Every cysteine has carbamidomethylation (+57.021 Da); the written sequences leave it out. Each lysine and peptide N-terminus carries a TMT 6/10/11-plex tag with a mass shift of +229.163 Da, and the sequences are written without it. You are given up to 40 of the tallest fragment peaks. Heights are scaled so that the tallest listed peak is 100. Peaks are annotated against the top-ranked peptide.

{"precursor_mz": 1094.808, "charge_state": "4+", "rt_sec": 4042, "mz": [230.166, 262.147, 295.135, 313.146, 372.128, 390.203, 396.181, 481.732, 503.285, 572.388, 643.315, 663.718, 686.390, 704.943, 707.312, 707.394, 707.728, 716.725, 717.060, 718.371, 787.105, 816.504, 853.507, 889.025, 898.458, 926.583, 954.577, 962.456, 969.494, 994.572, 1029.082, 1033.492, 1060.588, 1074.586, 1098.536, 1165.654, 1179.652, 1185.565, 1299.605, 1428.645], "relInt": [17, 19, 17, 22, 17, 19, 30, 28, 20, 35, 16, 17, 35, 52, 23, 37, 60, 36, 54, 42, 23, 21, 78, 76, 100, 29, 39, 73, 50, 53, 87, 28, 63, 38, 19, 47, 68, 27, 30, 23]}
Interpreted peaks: y(2) +SR = 262.147, y(3) +Q = 390.203, y(4) +L = 503.285, y(6) +SQ = 718.371, y(8) +PM(ox) = 962.456, y(8)++ = 481.732, y(9) +A = 1033.492, b(6) = 954.577, b(8)++ +PK = 704.943, b(11)++ +PAE = 853.507, b(12)++ +A = 889.025, b(14)++ +PN = 994.572, b(15)++ +C = 1074.586, b(15)+++ = 716.725, b(17)++ +PL = 1179.652, y(8)-CH4SO = 898.458, y(9)-CH4SO = 969.494, y(10)-CH4SO = 1098.536, y(11)-CH4SO = 1185.565, y(12)-CH4SO = 1299.605, y(13)-CH4SO = 1428.645, a(6) = 926.583, internal PSQ-H2O = 295.135, internal PSQ = 313.146, internal PNC = 372.128, tag ion = 230.166, b(15)+++ 13C = 717.060
First choice: RVEIQVPKPAEAPNCPLPSQTLENSEAPM(ox)SQLQSR
ID confidence: 90%
Mods: oxidation on M29; Theoretical neutral mass: 4375.2670 Da; Share of listed intensity explained: 68%; From protein: Septin-9 (Septin9, Q80UG5); Observed mass: 4375.203 Da; Residues whose order the peaks leave open: R1-V6, P7-K8, P9-E11, P13-N14, P16-L17, P18-E26, P28-M29, S30-Q31, S34-R35

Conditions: Sample organism: Mus musculus. The sample: run type: fraction series; material: striatum; mixed conditions: vehicle + L-dopa and sitagliptin + L-dopa; fraction: fraction 05. Peptides were generated by digestion with trypsin. Precursors were fragmented using HCD; instrument: Orbitrap Exploris 240.